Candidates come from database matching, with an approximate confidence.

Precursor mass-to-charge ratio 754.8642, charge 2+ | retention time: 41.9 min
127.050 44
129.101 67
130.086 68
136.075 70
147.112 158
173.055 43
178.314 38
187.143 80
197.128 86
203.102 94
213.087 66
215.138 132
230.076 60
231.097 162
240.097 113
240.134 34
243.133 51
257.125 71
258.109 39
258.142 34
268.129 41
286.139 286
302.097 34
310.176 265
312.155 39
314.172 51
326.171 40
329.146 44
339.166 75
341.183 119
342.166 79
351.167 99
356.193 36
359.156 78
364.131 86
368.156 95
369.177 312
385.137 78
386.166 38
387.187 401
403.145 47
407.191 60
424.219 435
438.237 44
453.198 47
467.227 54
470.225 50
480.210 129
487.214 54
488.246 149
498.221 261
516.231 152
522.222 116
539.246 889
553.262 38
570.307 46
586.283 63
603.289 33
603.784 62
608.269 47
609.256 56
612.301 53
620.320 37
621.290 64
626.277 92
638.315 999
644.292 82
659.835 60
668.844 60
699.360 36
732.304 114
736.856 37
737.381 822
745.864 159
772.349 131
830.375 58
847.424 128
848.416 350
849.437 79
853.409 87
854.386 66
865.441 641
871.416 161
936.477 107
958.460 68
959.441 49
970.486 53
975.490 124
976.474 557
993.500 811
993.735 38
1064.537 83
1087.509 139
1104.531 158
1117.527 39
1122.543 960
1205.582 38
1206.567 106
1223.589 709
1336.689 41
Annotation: [(147.112, "y1 +K"), (310.176, "y2 +Y"), (424.219, "y3 +N"), (539.246, "y4 +D"), (638.315, "y5 +V"), (737.381, "y6 +V"), (865.441, "y7 +Q"), (993.500, "y8 +Q"), (1122.543, "y9 +E"), (1223.589, "y10 +T"), (612.301, "y10^2"), (1336.689, "y11 +L"), (668.844, "y11^2"), (173.055, "b2 +GD"), (286.139, "b3 +L"), (387.187, "b4 +T"), (516.231, "b5 +E"), (644.292, "b6 +Q"), (772.349, "b7 +Q"), (871.416, "b8 +V"), (970.486, "b9 +V"), (129.101, "y1-H2O"), (130.086, "y1-NH3"), (407.191, "y3-NH3"), (522.222, "y4-NH3"), (621.290, "y5-NH3"), (847.424, "y7-H2O"), (848.416, "y7-NH3"), (975.490, "y8-H2O"), (976.474, "y8-NH3"), (488.246, "y8-H2O^2"), (1104.531, "y9-H2O"), (553.262, "y9-NH3^2"), (1205.582, "y10-H2O"), (1206.567, "y10-NH3"), (603.289, "y10-H2O^2"), (603.784, "y10-NH3^2"), (659.835, "y11-H2O^2"), (268.129, "b3-H2O"), (369.177, "b4-H2O"), (498.221, "b5-H2O"), (626.277, "b6-H2O"), (853.409, "b8-H2O"), (854.386, "b8-NH3"), (258.142, "a3"), (745.864, "p-H2O^2"), (187.143, "internal LT-CO"), (197.128, "internal LT-H2O"), (203.102, "internal TE-CO"), (213.087, "internal TE-H2O"), (215.138, "internal LT"), (230.076, "internal DN"), (231.097, "internal TE"), (240.097, "internal EQ-H2O"), (257.125, "internal QQ"), (258.109, "internal EQ"), (314.172, "internal VVD"), (329.146, "internal VDN"), (356.193, "internal QQV"), (359.156, "internal TEQ"), (368.156, "internal EQQ-H2O"), (386.166, "internal EQQ"), (487.214, "internal TEQQ"), (136.075, "Y immonium")]
Sequence: GDLTEQQVVDNYK 99%
Modified residues: none
Mass error: -1.1 ppm
Intensity explained: 85%
Bonds covered: 11 of 12
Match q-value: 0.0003
Observed mass: 1507.714 Da
Order taken from the database: G1-D2

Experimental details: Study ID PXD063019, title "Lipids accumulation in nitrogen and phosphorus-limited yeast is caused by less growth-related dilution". Species listed for the study: Yarrowia lipolytica and Rhodotorula toruloides. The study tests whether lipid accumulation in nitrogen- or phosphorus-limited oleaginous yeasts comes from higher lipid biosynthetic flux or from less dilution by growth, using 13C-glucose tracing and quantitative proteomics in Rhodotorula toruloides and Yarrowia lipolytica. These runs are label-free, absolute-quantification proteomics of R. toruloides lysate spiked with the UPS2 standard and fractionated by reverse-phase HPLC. The sample: strain: IFO0880; material: cells; method: label-free data-dependent acquisition, Orbitrap Fusion Lumos. Proteins were digested with trypsin. Tandem mass spectra were obtained by HCD.